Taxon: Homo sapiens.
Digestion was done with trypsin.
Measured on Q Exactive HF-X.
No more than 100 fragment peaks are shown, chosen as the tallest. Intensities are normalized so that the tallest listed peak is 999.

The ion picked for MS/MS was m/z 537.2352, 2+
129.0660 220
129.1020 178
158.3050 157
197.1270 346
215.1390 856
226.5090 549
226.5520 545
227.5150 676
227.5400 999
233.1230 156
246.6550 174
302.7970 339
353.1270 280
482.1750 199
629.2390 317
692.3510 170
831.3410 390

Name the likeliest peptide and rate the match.
EITTFEGC[Methylthio]K
Match confidence: 99%

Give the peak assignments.
129.1020 → y1-H2O
215.1390 → a2
353.1270 → y3
482.1750 → y4
629.2390 → y5
831.3410 → y7

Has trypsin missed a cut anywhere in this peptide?
No, none.